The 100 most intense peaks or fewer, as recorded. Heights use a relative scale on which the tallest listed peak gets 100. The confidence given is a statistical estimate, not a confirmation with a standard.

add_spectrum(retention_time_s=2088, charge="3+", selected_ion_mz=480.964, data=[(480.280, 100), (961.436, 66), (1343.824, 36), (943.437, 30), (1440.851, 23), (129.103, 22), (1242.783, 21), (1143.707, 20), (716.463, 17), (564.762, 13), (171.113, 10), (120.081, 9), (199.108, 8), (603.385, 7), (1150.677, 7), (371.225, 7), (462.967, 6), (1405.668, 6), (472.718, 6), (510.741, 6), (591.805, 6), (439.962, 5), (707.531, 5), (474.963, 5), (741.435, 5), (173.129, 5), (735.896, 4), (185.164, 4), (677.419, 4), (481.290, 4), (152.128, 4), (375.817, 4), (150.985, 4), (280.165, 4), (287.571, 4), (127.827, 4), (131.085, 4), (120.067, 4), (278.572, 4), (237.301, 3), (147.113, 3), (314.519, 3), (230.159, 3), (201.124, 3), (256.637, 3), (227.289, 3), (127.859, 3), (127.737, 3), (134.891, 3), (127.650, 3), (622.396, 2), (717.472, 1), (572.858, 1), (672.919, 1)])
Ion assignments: 147.113 is y1 +K; 603.385 is y5; 716.463 is y6 +L; 1143.707 is y10; 1242.783 is y11 +V; 1343.824 is y12 +T; 199.108 is b2 +PT; 129.103 is y1-H2O; 280.165 is b3-H2O; 171.113 is a2; 474.963 is prec-H2O+++; 717.472 is y6 13C
Proposed peptide: PTVGELKLSKIQK
Est. probability: 99%
Mods: none | Calculated mass: 1439.8712 Da | Matched intensity: 29% | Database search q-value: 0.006 | Source protein: Inter-alpha-trypsin inhibitor heavy chain H2 (ITIH2, P19823) | Taxon: Homo sapiens | Neutral mass: 1439.870 Da | Stretches of unproven order: G4-K7, S9-Q12

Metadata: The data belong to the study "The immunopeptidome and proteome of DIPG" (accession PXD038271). Sample species: Homo sapiens. Immunopeptidomics of patient-derived diffuse intrinsic pontine glioma (DIPG) cell lines to find HLA class I-presented peptide targets for immunotherapy. Four HLA-A*02:01-positive cell lines were lysed and HLA complexes captured sequentially, first with the anti-HLA-A2 antibody BB7.2, then with the pan class I antibody W6/32, giving one run per antibody per line. Enzyme: none (no digestion step).